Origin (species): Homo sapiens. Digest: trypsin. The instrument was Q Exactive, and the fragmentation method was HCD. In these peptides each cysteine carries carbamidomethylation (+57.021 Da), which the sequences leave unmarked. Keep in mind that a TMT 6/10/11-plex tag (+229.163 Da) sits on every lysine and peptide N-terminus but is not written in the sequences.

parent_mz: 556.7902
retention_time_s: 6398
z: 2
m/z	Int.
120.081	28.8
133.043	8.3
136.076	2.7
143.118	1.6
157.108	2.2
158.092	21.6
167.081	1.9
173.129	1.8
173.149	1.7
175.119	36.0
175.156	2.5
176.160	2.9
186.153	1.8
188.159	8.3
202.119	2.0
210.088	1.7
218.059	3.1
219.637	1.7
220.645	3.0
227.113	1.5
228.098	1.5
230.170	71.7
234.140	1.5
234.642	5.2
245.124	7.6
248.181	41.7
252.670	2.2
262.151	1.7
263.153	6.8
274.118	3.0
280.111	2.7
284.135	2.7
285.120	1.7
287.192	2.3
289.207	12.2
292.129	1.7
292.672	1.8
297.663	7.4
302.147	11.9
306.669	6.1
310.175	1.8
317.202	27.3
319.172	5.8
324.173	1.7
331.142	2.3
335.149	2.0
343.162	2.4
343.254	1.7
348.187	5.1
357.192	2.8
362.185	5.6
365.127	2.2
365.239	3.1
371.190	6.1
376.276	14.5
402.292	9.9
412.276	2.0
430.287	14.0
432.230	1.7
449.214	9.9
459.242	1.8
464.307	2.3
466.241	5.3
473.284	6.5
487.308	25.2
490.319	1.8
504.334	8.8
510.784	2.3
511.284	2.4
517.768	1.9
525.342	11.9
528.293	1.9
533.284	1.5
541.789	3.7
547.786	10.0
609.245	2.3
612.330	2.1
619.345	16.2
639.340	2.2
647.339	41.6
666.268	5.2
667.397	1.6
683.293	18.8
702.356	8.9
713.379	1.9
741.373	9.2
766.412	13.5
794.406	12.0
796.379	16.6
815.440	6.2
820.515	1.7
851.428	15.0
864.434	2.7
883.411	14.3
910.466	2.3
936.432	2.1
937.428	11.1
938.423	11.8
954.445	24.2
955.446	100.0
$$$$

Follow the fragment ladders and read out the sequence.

The neutral mass calculated from the precursor m/z 556.7902 and charge 2+ is 1111.566 Da.

y series, read from the C-terminus, starting from water plus a proton (19.018):
y1 175.119: +156.101 = R
y2 262.151: +87.032 = S
y3 319.172: +57.021 = G
y4 466.241: +147.069 = F
y6 683.293: +217.052 = a gap that may be C(+57.02) + G (this step gives no order)
y7 796.379: +113.086 = L/I
Delta mass, final y ion to intact peptide (MH+): 316.19 = S with the terminal +229.16

Series: b; read from: N-terminus; start: a proton (1.007):
b1 317.202: +316.195 = S with the terminal +229.16
b2 430.287: +113.085 = L/I
b3 487.308: +57.021 = G
b4 647.339: +160.031 = C(+57.02)
b5 794.406: +147.067 = F
b6 851.428: +57.022 = G
The whole peptide (MH+ - H2O) lies 243.13 above the last b ion, matching a gap that may be R + S (this step gives no order)

The peptide SIGCFGSR is the match, with a theoretical mass of 1111.565 Da. Telling L from I takes more than these masses.

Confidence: 99%
Assigned peaks: 230.170 -> whole tag, 647.339 -> b4, 175.119 -> y1, 120.081 -> imm. F, 317.202 -> b1, 487.308 -> b3, 158.092 -> y1-NH3, 683.293 -> y6, 796.379 -> y7, 619.345 -> a4, 851.428 -> b6, 430.287 -> b2, 766.412 -> a5, 289.207 -> a1, 794.406 -> b5, 302.147 -> y3-NH3, 547.786 -> p-H2O^2, 449.214 -> y4-NH3, 402.292 -> a2, 133.043 -> imm. C(cam), 245.124 -> y2-NH3, 319.172 -> y3, 466.241 -> y4, 666.268 -> y6-NH3, 274.118 -> internal FGS-H2O, 609.245 -> y5-NH3, 331.142 -> internal IGC, 365.127 -> internal GCF, 157.108 -> y1-H2O, 412.276 -> b2-H2O, 262.151 -> y2, 292.129 -> internal FGS